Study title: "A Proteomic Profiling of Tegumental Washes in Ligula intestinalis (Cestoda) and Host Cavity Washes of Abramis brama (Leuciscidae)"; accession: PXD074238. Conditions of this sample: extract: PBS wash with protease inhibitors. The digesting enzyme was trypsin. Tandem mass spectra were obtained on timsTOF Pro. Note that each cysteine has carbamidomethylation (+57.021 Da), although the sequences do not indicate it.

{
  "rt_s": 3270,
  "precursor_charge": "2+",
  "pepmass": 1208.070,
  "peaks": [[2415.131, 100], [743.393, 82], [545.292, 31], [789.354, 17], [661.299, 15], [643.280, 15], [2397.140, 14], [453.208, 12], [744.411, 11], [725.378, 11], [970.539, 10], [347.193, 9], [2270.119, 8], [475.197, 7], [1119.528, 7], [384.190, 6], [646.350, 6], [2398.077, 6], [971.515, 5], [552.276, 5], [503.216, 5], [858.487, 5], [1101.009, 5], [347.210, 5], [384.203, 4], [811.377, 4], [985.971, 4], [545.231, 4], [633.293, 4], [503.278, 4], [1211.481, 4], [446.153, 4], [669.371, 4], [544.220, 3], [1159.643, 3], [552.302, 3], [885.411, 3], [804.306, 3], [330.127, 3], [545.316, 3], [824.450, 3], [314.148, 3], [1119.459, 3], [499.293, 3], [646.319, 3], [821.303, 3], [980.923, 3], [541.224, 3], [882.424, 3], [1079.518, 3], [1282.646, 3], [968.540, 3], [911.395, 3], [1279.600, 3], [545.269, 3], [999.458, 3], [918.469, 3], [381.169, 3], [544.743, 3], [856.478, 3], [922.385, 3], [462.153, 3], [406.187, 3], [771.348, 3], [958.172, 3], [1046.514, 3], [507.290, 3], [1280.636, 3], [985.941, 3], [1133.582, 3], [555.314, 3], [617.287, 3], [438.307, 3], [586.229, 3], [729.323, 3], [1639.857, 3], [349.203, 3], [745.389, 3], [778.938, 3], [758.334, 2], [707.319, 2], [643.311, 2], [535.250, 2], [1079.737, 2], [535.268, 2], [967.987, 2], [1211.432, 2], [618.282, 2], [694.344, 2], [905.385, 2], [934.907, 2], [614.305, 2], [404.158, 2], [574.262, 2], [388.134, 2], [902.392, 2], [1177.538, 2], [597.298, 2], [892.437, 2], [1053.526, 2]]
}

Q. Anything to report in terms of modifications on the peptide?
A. Yes. What should be reported: oxidation on M9.

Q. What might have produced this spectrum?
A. GSACVSVQM[+15.9949]AQFYNIPTPTEAK
Posterior probability: 0.99

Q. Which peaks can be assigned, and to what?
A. 2415.131 p | 743.393 y7 | 545.292 y5 | 789.354 b8 | 661.299 b7 | 643.280 b7-H2O | 725.378 y7-H2O | 347.193 y3 | 475.197 b5 | 544.220 b6-H2O | 856.478 y8 | 771.348 b8-H2O | 1133.582 y10